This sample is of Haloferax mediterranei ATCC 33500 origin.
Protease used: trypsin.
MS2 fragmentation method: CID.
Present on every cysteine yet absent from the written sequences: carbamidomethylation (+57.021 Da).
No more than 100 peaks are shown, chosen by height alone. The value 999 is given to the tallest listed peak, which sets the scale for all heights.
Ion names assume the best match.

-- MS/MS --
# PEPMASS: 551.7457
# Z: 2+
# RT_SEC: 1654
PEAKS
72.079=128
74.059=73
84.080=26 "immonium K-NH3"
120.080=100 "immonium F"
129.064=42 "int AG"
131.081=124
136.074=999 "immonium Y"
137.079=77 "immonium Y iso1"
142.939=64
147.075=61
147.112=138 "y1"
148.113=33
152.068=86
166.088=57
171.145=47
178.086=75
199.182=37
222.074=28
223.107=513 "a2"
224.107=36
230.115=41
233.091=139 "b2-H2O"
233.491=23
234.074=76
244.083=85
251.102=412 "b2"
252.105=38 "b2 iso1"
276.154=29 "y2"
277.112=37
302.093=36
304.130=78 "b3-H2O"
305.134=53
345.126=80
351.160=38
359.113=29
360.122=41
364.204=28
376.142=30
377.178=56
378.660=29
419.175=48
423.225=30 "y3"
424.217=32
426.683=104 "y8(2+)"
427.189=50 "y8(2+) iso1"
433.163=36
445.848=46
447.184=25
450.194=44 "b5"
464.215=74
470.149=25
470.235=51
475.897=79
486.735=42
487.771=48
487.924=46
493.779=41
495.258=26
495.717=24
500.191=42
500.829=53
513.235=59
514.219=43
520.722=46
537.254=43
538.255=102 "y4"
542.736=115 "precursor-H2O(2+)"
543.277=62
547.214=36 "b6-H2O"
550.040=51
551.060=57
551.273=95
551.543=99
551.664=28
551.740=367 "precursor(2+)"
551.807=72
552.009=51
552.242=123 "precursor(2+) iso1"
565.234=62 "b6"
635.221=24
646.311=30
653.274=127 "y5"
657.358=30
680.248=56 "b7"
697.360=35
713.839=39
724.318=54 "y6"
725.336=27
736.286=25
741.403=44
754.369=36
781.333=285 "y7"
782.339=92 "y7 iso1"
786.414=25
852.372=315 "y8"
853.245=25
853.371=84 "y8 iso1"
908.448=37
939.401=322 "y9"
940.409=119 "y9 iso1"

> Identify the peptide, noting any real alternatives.
YSAGADDFEK (probable, 90%)

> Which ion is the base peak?
m/z 136.074 = immonium Y; the immonium ion of tyrosine.